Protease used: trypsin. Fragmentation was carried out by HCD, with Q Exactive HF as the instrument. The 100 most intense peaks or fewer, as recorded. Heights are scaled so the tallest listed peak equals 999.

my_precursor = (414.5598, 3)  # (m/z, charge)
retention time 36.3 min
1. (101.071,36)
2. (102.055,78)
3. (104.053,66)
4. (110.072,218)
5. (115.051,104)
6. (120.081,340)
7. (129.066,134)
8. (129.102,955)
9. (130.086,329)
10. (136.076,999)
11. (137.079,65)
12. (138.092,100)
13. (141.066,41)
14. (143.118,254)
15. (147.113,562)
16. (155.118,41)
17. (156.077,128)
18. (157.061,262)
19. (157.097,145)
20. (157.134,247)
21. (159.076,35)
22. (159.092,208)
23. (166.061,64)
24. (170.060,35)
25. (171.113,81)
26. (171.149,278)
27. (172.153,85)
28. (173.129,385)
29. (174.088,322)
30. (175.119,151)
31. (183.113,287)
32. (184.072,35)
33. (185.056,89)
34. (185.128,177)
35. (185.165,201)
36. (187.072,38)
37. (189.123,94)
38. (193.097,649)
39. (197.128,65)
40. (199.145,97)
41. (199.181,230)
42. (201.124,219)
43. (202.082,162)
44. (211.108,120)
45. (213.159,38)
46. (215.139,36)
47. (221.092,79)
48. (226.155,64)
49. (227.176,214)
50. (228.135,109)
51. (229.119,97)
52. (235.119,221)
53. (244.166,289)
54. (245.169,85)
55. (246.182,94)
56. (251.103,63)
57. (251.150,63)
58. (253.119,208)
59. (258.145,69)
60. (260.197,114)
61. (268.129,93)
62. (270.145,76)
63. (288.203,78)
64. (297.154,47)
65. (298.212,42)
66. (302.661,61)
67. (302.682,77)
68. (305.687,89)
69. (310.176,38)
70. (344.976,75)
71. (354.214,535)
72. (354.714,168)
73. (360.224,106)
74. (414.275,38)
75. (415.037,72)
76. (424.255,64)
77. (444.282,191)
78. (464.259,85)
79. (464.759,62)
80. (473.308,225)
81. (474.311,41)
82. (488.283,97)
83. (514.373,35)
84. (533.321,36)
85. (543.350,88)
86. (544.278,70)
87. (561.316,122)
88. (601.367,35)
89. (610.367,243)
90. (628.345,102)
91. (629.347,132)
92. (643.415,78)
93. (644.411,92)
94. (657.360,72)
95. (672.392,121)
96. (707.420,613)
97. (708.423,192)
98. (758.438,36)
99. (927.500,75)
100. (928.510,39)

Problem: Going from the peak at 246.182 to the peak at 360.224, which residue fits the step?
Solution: Peak-to-peak difference 114.042; matches asparagine (N), residue mass 114.043.

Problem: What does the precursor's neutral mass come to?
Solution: The value is 1240.658 Da, the product of (m/z − 1.00728) and 3.

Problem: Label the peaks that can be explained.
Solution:
  110.072 immonium H
  129.102 y1-H2O
  130.086 y1-NH3
  136.076 immonium Y
  137.079 immonium Y M+1
  147.113 y1
  174.088 a2
  184.072 b2-H2O
  185.056 b2-NH3
  202.082 b2
  246.182 y2
  258.145 SIG internal
  297.154 b3-H2O
  305.687 y5++
  354.214 y6++
  354.714 y6++ M+1
  360.224 y3
  464.259 y8++
  464.759 y8++ M+1
  473.308 y4
  474.311 y4 M+1
  561.316 PHLNV internal
  610.367 y5
  707.420 y6
  708.423 y6 M+1
  927.500 y8
  928.510 y8 M+1

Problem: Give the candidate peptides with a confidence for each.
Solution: NSIGYPHLNVK [99%]

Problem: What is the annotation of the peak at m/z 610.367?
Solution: The m/z 610.367 peak is y5, meaning the last 5 residues (HLNVK), charge 1+.

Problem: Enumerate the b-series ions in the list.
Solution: b2.